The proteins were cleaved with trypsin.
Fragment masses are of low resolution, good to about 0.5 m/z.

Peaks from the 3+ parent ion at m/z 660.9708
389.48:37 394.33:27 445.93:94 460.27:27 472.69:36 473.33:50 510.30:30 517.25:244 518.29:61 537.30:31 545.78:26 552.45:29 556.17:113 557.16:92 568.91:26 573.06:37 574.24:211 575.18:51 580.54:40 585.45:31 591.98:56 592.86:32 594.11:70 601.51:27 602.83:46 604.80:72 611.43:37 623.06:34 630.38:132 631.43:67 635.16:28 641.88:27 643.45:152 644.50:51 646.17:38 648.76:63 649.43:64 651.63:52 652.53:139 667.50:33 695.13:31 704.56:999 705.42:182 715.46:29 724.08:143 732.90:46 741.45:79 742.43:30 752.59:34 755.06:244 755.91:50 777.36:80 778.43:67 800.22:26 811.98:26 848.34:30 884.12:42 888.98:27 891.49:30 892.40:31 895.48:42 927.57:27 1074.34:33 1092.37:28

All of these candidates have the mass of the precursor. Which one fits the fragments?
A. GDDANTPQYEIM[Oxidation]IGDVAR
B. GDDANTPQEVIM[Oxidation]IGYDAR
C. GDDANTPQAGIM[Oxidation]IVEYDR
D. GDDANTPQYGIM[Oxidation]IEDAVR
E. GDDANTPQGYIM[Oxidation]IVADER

Pick A, GDDANTPQYEIM[Oxidation]IGDVAR. Matched b and y ions per candidate: 13 for A, 6 for B, 8 for C, 8 for D and 6 for E.

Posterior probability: 99%
Interpreted peaks: y8++ 445.93, y4 460.27, y9++ 510.30, y5 517.25, y5 M+1 518.29, b6-H2O 556.17, b6 574.24, b6 M+1 575.18, y6 630.38, y6 M+1 631.43, y12++ 704.56, b13-H2O++ 724.08, y13++ 755.06, y7 777.36